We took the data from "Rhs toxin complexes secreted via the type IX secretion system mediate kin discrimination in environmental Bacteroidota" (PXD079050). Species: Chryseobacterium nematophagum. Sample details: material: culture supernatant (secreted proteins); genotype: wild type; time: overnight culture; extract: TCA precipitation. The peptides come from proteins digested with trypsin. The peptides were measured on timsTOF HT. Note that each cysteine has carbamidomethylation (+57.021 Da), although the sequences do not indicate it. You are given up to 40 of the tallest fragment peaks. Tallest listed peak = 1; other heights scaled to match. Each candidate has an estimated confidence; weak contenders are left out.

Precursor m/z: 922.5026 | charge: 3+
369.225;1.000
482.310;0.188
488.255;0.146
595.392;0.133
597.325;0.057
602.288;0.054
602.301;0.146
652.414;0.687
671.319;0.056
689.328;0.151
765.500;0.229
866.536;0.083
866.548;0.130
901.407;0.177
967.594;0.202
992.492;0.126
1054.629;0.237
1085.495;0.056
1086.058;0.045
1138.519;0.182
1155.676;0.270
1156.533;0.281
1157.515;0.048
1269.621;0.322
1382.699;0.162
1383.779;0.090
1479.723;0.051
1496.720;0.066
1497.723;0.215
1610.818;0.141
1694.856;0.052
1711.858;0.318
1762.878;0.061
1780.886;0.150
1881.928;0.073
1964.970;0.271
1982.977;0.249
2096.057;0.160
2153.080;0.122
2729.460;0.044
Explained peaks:
y(3) 369.23
y(4) 482.31
y(5) 595.39
y(6) 652.41
y(7) 765.50
y(8) 866.55
y(9) 967.59
y(10) 1054.63
y(11) 1155.68
y(13) 1383.78
b(5) 488.26
b(6) 602.30
b(7) 689.33
b(9) 901.41
b(11) 1085.50
b(12) 1156.53
b(13) 1269.62
b(14) 1382.70
b(15) 1497.72
b(16) 1610.82
b(17) 1711.86
b(7)-H2O 671.32
b(12)-H2O 1138.52
b(15)-H2O 1479.72
b(18)-H2O 1780.89
b(19)-H2O 1881.93
b(20)-H2O 1982.98
b(21)-H2O 2096.06
b(22)-H2O 2153.08
internal-PSAILD 597.33
Match: IGM(+15.99)GINSPDPSAILDLTSTTLGLLPPR
Est. probability: 99%
Elemental formula: C121H205N31O40S | Monoisotopic mass: 2764.4681 Da | Precursor mass error: +6.5 ppm | Share of listed intensity explained: 88% | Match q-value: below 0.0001 | Protein: Fibrobacter succinogenes major paralogous domain-containing protein (D1632_06130, A0A3M7LB12) | Species: Chryseobacterium nematophagum | Observed mass: 2764.486 Da | Stretches of unproven order: I1-I5, P8-D9, P10-S11, P25-R27